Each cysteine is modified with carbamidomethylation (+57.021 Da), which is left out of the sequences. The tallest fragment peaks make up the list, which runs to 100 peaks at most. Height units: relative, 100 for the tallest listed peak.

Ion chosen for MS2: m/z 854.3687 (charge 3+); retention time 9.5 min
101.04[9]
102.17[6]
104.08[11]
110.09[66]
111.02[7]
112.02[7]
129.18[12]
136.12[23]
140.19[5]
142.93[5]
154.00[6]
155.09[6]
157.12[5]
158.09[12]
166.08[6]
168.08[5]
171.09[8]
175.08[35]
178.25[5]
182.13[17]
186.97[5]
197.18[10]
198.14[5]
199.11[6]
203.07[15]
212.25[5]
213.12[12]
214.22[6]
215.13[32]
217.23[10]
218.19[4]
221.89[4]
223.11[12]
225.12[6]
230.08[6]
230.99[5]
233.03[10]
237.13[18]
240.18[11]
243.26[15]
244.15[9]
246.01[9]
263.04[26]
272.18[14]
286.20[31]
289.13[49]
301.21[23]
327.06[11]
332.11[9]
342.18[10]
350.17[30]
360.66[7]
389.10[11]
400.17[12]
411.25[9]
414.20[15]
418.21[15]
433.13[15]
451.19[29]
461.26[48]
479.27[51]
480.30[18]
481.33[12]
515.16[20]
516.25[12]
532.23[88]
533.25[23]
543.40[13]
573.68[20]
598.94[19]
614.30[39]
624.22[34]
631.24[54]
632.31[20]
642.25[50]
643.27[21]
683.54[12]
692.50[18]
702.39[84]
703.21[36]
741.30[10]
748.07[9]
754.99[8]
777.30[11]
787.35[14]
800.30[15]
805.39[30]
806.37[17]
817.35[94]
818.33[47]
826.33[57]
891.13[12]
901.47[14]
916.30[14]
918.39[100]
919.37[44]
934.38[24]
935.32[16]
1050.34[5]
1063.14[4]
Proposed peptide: ELVHYYEQTSDMM[+15.9949]TDAVNENR
Estimated confidence: favoured, 80%
Runners-up: ELVHYYEQTSDM[+15.9949]MTDAVNENR - outside chance, 20%
The peaks do not settle the modification site.
Measured neutral mass: 2560.084 Da
Peak labels, assuming the first: {"y8": 918.39, "y7": 817.35, "y4": 532.23, "y6": 702.39, "immonium H": 110.09, "y5": 631.24, "b4": 479.27, "b5": 642.25, "y2": 289.13, "b4-H2O": 461.26, "y7 isotope": 818.33, "y8 isotope": 919.37, "y5-NH3 or a5": 614.30, "y6 isotope": 703.21, "y1": 175.08, "a2": 215.13, "b6": 805.39, "a4": 451.19, "b7": 934.38, "immonium Y": 136.12, "y4 isotope": 533.25, "b5 isotope": 643.27, "y4-NH3": 515.16, "y5 isotope": 632.31, "y10++": 598.94, "b4 isotope": 480.30, "b6 isotope": 806.37, "b7 isotope": 935.32, "y7-NH3": 800.30, "y3": 418.21, "b6-H2O": 787.35, "b11++": 683.54, "y1-NH3": 158.09, "y3-H2O": 400.17, "b4++": 240.18, "immonium M": 104.08, "b3": 342.18, "b2-H2O": 225.12, "y1-H2O": 157.12}

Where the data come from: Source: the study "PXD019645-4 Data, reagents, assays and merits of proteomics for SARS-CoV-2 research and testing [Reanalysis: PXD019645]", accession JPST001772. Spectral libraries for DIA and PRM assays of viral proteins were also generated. The proteins underwent trypsin digestion. Mass spectrometer used: Orbitrap Fusion Lumos. Low-resolution MS/MS; allow 0.5 m/z on fragment masses.